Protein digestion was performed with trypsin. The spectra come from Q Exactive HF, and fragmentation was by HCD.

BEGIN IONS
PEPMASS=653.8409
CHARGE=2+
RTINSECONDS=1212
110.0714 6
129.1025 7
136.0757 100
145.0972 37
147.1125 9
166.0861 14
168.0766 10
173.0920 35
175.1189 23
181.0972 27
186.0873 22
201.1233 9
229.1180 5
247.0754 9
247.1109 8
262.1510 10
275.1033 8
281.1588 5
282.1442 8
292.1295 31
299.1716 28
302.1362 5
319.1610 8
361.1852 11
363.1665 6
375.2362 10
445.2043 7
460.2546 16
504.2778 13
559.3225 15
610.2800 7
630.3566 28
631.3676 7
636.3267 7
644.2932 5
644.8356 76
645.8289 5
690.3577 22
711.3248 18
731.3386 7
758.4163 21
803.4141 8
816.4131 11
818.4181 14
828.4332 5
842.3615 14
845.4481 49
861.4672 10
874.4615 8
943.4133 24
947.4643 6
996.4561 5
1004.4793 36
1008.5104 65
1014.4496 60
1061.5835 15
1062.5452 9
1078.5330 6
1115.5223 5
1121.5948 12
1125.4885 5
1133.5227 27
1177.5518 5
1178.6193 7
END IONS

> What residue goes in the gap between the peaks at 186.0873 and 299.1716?
Gap of 113.0843 observed, consistent with residue mass 113.0841 for leucine or isoleucine (L/I).

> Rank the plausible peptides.
QGIYSQAVVADR
Estimated probability: 0.99
Alternative assignments: none in contention

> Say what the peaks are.
m/z 175.1189: y1 +R
m/z 361.1852: y3 +AD
m/z 460.2546: y4 +V
m/z 559.3225: y5 +V
m/z 630.3566: y6 +A
m/z 758.4163: y7 +Q
m/z 845.4481: y8 +S
m/z 1008.5104: y9 +Y
m/z 1121.5948: y10 +I
m/z 1178.6193: y11 +G
m/z 186.0873: b2 +QG
m/z 299.1716: b3 +I
m/z 168.0766: b2-H2O
m/z 281.1588: b3-H2O
m/z 282.1442: b3-NH3
m/z 445.2043: b4-NH3
m/z 731.3386: b7-NH3
m/z 644.8356: precursor-H2O²⁺
m/z 136.0757: immonium Y
Looks chimeric with: TAEGEQWELSR [z=2] - b2 173.0920, y2 262.1510, b3 302.1362, y3 375.2362, y4 504.2778, y5 690.3577, y6 818.4181, y7 947.4643, y8 1004.4793, y9 1133.5227